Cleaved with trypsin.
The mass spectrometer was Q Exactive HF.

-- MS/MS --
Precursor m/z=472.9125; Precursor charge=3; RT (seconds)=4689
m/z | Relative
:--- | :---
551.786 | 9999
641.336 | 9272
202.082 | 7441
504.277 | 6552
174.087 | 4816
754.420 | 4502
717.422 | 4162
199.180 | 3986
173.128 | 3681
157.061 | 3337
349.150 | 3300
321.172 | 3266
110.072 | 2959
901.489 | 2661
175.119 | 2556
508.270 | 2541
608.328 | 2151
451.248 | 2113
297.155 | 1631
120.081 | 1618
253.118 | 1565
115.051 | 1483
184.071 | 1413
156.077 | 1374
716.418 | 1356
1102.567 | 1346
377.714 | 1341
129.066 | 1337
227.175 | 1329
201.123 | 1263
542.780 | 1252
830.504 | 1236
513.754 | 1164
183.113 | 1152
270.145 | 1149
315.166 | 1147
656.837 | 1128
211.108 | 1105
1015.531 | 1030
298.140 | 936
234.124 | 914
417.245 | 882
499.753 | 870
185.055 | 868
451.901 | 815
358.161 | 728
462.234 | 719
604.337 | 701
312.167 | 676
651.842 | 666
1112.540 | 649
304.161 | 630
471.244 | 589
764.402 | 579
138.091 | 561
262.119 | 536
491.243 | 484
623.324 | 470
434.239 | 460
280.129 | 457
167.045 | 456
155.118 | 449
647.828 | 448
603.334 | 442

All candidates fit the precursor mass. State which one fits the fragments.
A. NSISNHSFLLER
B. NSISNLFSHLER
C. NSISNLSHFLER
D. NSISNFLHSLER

D: NSISNFLHSLER.

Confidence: 99%
Peak labels:
110.072  imm. H
120.081  imm. F
173.128  internal SI-CO
174.087  a(2)
175.119  y(1)
183.113  internal SI-H2O
184.071  b(2)-H2O
185.055  b(2)-NH3
201.123  internal SI
202.082  b(2)
234.124  internal NF-CO
262.119  internal NF
297.155  b(3)-H2O
298.140  b(3)-NH3
304.161  y(2)
312.167  y(5)-H2O^2+
315.166  b(3)
321.172  y(5)^2+
349.150  internal SNF
377.714  y(6)^2+
417.245  y(3)
451.248  y(7)^2+
462.234  internal ISNF
499.753  y(8)-NH3^2+
504.277  y(4)
508.270  y(8)^2+
542.780  y(9)-H2O^2+
551.786  y(9)^2+
608.328  y(10)^2+
623.324  y(5)-H2O
641.336  y(5)
651.842  y(11)^2+
754.420  y(6)
901.489  y(7)
1015.531  y(8)
1102.567  y(9)